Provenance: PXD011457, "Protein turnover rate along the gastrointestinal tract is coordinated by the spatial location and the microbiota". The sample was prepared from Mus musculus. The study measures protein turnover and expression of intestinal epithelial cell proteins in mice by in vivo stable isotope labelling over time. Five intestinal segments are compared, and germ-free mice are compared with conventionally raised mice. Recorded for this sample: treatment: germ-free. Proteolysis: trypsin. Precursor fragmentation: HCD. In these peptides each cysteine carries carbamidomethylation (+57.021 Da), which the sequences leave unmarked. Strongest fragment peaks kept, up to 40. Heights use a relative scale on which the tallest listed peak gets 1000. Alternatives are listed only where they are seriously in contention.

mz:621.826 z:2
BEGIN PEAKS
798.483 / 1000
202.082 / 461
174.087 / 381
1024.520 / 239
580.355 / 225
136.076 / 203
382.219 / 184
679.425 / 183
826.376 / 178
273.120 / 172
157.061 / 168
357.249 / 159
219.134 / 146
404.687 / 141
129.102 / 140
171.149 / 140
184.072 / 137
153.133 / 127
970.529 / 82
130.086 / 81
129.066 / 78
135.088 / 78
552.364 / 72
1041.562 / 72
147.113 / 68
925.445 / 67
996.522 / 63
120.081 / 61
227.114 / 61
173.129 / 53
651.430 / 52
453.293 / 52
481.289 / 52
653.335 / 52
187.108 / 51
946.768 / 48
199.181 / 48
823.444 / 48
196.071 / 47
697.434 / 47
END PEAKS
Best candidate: NSAGDPQRVVVT
P(correct): 99%
Other possibilities: none close
Mods: none
Theoretical neutral mass: 1241.6364 Da
Cleavages seen: 6 of 11
Protein's organism: Mus musculus
Measured neutral mass: 1241.637 Da
Peptide ends: one end was not made by the enzyme
Fragment matches:
219.13  y2
798.48  y7
970.53  y9
1041.56  y10
202.08  b2
273.12  b3
826.38  b8
925.45  b9
1024.52  b10
184.07  b2-H2O
404.69  b8-H2O^2
174.09  a2
996.52  a10
129.07  AG internal
382.22  PQR internal
481.29  PQRV internal
580.36  PQRVV internal
679.43  PQRVVV internal